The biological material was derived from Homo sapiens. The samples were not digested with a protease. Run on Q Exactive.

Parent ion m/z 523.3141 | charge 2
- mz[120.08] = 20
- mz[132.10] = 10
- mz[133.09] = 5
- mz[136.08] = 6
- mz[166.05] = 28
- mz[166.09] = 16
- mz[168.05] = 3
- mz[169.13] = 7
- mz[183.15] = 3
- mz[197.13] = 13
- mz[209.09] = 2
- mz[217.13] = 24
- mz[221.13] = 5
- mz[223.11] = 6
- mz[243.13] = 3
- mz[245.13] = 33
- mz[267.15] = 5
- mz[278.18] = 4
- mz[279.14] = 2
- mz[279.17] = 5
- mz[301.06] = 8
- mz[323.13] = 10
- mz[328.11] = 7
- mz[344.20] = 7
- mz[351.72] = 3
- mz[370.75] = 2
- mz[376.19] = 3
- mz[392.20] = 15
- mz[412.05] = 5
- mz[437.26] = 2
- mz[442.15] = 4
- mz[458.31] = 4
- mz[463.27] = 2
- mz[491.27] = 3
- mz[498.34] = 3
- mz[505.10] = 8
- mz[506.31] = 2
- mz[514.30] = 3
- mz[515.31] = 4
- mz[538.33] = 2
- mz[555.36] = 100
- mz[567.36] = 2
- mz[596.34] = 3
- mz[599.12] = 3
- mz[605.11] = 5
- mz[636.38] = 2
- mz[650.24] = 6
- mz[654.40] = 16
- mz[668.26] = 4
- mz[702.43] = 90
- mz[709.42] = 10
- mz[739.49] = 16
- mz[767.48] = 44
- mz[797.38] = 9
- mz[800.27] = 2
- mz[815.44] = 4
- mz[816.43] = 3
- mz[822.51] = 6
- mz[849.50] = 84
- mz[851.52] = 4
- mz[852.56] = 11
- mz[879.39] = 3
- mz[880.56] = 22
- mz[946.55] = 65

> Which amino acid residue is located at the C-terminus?
L/I (leucine or isoleucine).

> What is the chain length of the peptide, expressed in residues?
Residue count: 9.

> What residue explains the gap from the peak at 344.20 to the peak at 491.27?
The peaks are 147.07 apart, matching phenylalanine (F) with residue mass 147.07.

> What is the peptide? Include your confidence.
1. VPFFPARVL	99%

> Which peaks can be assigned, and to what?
[(132.10, "y1"), (458.31, "y4"), (555.36, "y5"), (278.18, "y5^2"), (702.43, "y6"), (351.72, "y6^2"), (849.50, "y7"), (946.55, "y8"), (197.13, "b2"), (344.20, "b3"), (491.27, "b4"), (538.33, "y5-NH3"), (169.13, "a2"), (463.27, "a4"), (217.13, "PF-CO internal"), (245.13, "PF internal"), (392.20, "PFF internal")]

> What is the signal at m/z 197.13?
For m/z 197.13, the assignment is b2: the first 2 residues (VP), charge 1+.